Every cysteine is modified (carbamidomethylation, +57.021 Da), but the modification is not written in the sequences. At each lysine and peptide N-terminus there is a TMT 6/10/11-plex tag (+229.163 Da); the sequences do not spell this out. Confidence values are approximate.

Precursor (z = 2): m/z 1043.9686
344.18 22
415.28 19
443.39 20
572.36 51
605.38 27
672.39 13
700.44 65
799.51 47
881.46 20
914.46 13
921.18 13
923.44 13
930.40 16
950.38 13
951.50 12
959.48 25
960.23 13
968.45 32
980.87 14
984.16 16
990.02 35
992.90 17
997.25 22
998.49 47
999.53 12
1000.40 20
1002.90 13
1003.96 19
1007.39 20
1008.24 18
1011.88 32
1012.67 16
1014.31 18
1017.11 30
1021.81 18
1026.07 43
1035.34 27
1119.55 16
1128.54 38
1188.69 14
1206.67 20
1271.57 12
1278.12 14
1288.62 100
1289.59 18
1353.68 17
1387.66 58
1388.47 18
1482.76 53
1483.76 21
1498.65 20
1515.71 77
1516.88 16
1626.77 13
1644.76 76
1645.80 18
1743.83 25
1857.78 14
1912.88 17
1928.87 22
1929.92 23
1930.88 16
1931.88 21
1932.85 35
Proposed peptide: NVEQVCCSFECQAAR, very high, 99%
Elemental formula: C81[13C]4H136N25[15N]O29S3 | Calculated mass: 2085.9233 Da | Error: -0.3 ppm | Intensity explained: 61% | Backbone bonds with an ion: 11 of 14 | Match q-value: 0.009 | Organism: Mus musculus | Neutral mass: 2085.923 Da | Specificity: one end was not made by the enzyme
Ions assigned:
344.18 22 b1
415.28 19 a2
443.39 20 b2
572.36 51 b3
605.38 27 y5
672.39 13 a4
700.44 65 b4
799.51 47 b5
881.46 20 y7
914.46 13 unknown
921.18 13 unknown
923.44 13 unknown
930.40 16 unknown
950.38 13 unknown
951.50 12 unknown
959.48 25 b6
960.23 13 unknown
968.45 32 y8
980.87 14 unknown
984.16 16 unknown
990.02 35 unknown
992.90 17 unknown
997.25 22 unknown
998.49 47 unknown
999.53 12 unknown
1000.40 20 unknown
1002.90 13 unknown
1003.96 19 unknown
1007.39 20 unknown
1008.24 18 unknown
1011.88 32 unknown
1012.67 16 unknown
1014.31 18 unknown
1017.11 30 unknown
1021.81 18 unknown
1026.07 43 unknown
1035.34 27 precursor-H2O++
1119.55 16 b7
1128.54 38 y9
1188.69 14 b8-H2O
1206.67 20 b8
1271.57 12 y10-NH3
1278.12 14 unknown
1288.62 100 y10
1289.59 18 y10 iso1
1353.68 17 b9
1387.66 58 y11
1388.47 18 y11 iso1
1482.76 53 b10
1483.76 21 b10 iso1
1498.65 20 y12-NH3
1515.71 77 y12
1516.88 16 y12 iso1
1626.77 13 y13-H2O
1644.76 76 y13
1645.80 18 y13 iso1
1743.83 25 y14
1857.78 14 unknown
1912.88 17 b14
1928.87 22 unknown
1929.92 23 unknown
1930.88 16 unknown
1931.88 21 unknown
1932.85 35 unknown

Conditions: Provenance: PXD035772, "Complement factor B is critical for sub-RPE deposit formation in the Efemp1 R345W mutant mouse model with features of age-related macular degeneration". Taxonomy: Mus musculus. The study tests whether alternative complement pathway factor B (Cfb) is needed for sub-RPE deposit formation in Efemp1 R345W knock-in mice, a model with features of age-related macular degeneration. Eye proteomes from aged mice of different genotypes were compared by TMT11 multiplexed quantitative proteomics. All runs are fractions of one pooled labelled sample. The digest was prepared with trypsin. Fragmentation: CID; instrument: Orbitrap Fusion Lumos. Expect fragment mass errors of up to 0.5 m/z.